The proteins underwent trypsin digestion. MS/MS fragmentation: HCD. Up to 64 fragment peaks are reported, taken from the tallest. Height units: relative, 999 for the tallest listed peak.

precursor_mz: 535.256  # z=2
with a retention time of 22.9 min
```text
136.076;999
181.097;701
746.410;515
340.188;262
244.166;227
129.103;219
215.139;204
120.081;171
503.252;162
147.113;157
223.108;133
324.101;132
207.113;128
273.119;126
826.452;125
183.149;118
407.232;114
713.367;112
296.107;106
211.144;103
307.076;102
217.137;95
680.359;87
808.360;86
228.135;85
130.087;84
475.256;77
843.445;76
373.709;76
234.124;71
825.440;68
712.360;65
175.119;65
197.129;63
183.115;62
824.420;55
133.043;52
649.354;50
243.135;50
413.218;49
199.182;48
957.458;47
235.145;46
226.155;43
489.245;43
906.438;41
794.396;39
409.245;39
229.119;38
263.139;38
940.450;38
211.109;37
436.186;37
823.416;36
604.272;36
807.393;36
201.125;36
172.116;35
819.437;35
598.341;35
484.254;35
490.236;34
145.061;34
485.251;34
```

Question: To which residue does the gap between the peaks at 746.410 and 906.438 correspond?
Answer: With a residue mass of 160.031, cysteine (C) with carbamidomethylation matches the gap of 160.028.

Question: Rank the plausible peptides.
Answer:
#1 YC(cam)PIEYPK | 99%

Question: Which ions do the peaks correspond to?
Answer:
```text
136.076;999 Imm-Y
181.097;701 ?
746.410;515 y6
340.188;262 internal-PIE
244.166;227 y2
129.103;219 y1-H2O
215.139;204 ?
120.081;171 ?
503.252;162 internal-PIEY
147.113;157 y1
223.108;133 ?
324.101;132 b2
207.113;128 ?
273.119;126 ?
826.452;125 ?
183.149;118 ?
407.232;114 y3
713.367;112 ?
296.107;106 a2
211.144;103 ?
307.076;102 ?
217.137;95 ?
680.359;87 ?
808.360;86 ?
228.135;85 ?
130.087;84 y1-NH3
475.256;77 ?
843.445;76 ?
373.709;76 y6^2+
234.124;71 ?
825.440;68 ?
712.360;65 ?
175.119;65 ?
197.129;63 ?
183.115;62 ?
824.420;55 ?
133.043;52 Imm-C(cam)
649.354;50 y5
243.135;50 ?
413.218;49 ?
199.182;48 ?
957.458;47 ?
235.145;46 ?
226.155;43 y2-H2O
489.245;43 ?
906.438;41 y7
794.396;39 ?
409.245;39 ?
229.119;38 ?
263.139;38 ?
940.450;38 ?
211.109;37 ?
436.186;37 ?
823.416;36 ?
604.272;36 ?
807.393;36 ?
201.125;36 ?
172.116;35 ?
819.437;35 ?
598.341;35 ?
484.254;35 ?
490.236;34 ?
145.061;34 ?
485.251;34 ?
```

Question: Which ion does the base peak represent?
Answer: m/z 136.076 is Imm-Y: the immonium ion of tyrosine.

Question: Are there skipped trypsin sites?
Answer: No missed cleavages.

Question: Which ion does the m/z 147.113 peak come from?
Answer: The signal at m/z 147.113 corresponds to y1, namely the last residue (K), charge 1+.

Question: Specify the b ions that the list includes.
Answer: b2.